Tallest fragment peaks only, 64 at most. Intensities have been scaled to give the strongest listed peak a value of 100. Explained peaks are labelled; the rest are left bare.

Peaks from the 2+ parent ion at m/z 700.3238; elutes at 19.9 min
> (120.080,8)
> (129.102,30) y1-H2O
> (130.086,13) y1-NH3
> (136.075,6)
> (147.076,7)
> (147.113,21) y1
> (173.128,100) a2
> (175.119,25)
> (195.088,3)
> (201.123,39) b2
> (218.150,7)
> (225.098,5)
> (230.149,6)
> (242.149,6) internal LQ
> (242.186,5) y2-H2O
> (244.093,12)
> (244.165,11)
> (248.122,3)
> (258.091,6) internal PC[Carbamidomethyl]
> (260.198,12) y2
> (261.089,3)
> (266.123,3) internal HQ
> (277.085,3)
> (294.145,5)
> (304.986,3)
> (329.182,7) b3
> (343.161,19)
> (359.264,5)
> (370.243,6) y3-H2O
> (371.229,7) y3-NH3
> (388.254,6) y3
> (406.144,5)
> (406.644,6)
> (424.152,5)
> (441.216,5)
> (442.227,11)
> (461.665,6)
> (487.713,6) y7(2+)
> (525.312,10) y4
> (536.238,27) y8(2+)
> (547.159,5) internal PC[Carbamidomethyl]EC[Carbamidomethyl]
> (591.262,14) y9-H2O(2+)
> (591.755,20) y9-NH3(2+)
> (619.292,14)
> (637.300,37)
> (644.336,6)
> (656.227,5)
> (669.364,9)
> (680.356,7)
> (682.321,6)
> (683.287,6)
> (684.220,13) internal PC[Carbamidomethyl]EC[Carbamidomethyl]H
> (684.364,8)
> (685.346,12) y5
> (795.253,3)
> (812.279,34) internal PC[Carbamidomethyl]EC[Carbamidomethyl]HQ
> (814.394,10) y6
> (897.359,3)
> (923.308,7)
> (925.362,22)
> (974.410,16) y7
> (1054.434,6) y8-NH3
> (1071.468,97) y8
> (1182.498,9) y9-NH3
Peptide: SLQPC[Carbamidomethyl]EC[Carbamidomethyl]HQIK [firm, 99%]
Mods: carbamidomethylation on C5 and carbamidomethylation on C7 | Precursor mass error: -3.8 ppm | Share of listed intensity explained: 64% | Bond coverage: 9 of 10 | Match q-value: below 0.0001 | Source protein: WD repeat-containing protein 70 (Wdr70, Q3TWF6) | Protein positions: 226-236 | Stretches of unproven order: S1-L2

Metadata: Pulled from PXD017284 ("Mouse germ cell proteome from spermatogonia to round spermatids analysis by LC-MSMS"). Sampled organism(s): Mus musculus. Sample conditions: material: male germ cells; time: round spermatids; fraction: fraction 1. Protease used: trypsin. Precursors were fragmented using HCD; instrument: Q Exactive HF.